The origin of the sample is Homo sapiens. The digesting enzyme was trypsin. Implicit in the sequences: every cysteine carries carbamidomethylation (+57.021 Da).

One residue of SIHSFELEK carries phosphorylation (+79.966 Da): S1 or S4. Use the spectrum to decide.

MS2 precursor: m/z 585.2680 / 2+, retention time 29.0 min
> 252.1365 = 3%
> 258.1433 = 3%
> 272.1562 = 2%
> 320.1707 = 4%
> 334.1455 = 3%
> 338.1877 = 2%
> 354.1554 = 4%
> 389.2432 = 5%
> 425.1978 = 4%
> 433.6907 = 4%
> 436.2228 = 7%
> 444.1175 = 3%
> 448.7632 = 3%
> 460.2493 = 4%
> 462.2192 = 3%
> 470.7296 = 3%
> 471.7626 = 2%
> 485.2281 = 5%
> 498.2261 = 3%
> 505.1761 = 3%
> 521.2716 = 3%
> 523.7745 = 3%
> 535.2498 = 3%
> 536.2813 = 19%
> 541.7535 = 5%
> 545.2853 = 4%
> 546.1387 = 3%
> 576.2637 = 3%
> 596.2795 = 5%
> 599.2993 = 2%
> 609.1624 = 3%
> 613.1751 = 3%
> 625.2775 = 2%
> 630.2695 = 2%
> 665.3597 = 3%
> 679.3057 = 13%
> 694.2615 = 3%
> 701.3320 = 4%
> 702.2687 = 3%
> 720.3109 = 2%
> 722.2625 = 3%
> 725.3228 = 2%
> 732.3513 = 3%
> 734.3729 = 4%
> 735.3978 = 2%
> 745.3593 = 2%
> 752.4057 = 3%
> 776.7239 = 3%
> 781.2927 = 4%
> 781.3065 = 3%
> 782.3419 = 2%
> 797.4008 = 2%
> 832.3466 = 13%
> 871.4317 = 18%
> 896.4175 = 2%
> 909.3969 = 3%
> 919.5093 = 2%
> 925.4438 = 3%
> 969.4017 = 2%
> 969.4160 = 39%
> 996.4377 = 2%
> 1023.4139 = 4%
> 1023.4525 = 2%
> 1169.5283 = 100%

Looking at y8^2 at 541.7535, y6 at 832.3466 and y7 at 969.4017, the match is with S4, not with S1. The modified residue is S4: SIHS[Phospho]FELEK.

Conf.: 99%
Fragment ions:
ion	m/z
y3	389.2432
y5	665.3597
y6	832.3466
y7	969.4017
y8^2	541.7535
b3	338.1877
b4	505.1761
b6	781.2927
b8	1023.4139
y2-H2O	258.1433
y6-H3PO4	734.3729
y7-H3PO4	871.4317
y7-H3PO4^2	436.2228
b3-H2O	320.1707
b8-H3PO4	925.4438
parent-H3PO4^2	536.2813
parent-H2O^2	576.2637
parent	1169.5283
int S[Phospho]FE	444.1175